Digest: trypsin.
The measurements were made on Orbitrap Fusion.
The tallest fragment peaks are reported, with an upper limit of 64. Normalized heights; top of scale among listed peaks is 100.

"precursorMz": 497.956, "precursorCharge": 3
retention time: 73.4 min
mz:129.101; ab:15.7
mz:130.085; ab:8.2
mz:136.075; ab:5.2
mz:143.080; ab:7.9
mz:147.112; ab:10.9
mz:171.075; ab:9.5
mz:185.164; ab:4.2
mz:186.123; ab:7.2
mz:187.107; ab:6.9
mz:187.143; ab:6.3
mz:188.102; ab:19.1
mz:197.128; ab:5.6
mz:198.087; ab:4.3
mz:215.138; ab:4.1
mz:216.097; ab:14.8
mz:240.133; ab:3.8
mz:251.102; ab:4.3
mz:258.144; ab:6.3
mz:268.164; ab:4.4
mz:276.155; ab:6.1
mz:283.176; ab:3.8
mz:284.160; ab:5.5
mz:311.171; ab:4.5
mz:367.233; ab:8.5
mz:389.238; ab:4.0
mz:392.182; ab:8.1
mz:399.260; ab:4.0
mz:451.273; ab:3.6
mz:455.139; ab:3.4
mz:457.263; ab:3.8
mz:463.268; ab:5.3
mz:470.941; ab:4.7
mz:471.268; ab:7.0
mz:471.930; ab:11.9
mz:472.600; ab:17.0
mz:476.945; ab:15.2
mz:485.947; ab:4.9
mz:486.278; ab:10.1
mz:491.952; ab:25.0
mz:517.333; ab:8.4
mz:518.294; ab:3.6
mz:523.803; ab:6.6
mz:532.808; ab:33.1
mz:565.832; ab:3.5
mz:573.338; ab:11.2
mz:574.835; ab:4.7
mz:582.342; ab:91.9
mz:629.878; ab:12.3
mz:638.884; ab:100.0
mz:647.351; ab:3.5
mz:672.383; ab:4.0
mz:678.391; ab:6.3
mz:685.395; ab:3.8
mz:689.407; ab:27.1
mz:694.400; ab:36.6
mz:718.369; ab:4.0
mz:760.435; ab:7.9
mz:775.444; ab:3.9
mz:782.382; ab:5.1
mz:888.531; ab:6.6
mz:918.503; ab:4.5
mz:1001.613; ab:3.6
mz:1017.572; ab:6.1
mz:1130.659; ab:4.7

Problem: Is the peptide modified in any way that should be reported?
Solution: None.

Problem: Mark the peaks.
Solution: y1-18 at 129.101; y1-17 at 130.085; Imm-Y at 136.075; y1 at 147.112; int. TL-28 at 187.143; a2 at 188.102; int. TL-18 at 197.128; b2-18 at 198.087; int. TL at 215.138; b2 at 216.097; y2-18 at 258.144; y2 at 276.155; b3-18 at 311.171; y3 at 389.238; y7^2 at 451.273; prec-18^3 at 491.952; y4 at 517.333; y8-18^2 at 523.803; y8^2 at 532.808; y9-18^2 at 573.338; y9^2 at 582.342; y10-18^2 at 629.878; y10^2 at 638.884; y11^2 at 689.407

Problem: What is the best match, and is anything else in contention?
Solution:
#1 NTLVYRLDKLEK (prob. 99%)

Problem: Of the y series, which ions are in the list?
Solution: y1, y2, y3, y4, y7, y8, y9, y10 and y11.

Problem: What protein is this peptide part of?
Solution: PucR family transcriptional regulator (CLOSTASPAR_02610, C0D029, [Clostridium] asparagiforme), residues 318 to 329.